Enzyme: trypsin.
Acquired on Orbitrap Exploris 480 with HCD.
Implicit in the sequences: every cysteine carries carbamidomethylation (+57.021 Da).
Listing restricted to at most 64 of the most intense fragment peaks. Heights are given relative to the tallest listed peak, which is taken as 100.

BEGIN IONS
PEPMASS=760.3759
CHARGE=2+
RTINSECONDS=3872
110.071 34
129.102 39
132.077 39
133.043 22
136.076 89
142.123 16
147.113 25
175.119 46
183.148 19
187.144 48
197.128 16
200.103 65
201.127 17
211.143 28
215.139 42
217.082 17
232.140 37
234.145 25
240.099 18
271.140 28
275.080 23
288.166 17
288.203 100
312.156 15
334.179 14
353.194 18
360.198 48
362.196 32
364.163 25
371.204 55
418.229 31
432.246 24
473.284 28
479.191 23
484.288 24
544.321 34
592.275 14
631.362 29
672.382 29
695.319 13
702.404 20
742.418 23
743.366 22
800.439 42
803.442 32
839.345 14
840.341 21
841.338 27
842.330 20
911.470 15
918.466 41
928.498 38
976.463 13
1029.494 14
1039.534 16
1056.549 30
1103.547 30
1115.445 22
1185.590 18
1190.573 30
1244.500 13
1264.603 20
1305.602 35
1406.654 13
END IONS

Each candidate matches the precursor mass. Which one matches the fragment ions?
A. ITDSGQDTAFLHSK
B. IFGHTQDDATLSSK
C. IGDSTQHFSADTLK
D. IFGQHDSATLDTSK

It is A, ITDSGQDTAFLHSK. Matched b and y ions: 12 for A, 3 for B, 3 for C and 3 for D.

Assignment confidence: 0.99
Ions assigned:
mz,ion
147.113,y1
234.145,y2
371.204,y3
484.288,y4
631.362,y5
803.442,y7
918.466,y8
1103.547,y10
1190.573,y11
1305.602,y12
1406.654,y13
215.139,b2
129.102,y1-H2O
353.194,y3-H2O
1029.494,y9-NH3
695.319,y13-NH3^2+
197.128,b2-H2O
312.156,b3-H2O
187.144,a2
110.071,immonium H